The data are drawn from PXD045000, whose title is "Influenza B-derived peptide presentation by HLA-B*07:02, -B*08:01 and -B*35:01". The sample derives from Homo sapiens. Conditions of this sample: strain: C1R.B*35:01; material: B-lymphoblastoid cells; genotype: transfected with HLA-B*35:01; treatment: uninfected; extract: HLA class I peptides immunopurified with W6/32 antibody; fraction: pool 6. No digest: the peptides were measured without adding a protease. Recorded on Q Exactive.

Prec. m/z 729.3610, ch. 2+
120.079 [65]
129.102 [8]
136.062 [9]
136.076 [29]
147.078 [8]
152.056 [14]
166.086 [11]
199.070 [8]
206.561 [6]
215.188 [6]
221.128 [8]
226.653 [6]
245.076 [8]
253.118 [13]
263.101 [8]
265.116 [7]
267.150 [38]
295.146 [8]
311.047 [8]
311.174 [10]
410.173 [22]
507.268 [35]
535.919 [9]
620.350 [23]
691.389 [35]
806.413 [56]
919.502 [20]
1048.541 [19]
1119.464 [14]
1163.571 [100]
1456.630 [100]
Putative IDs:
1) FFDEIDAIGGARF - 0.99
Chemical formula: C68H96N16O20
Monoisotopic mass: 1456.6987 Da
Share of listed intensity explained: 63%
Bonds covered: 8 of 12
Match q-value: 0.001
Protein's organism: Homo sapiens
Peaks accounted for: imm. F 120.079 | y1+ 166.086 | int DE 245.076 | int FD 263.101 | a2+ 267.150 | b2+ 295.146 | b3+ 410.173 | y5+ 507.268 | y6+ 620.350 | y7+ 691.389 | y8+ 806.413 | y9+ 919.502 | y10+ 1048.541 | y11+ 1163.571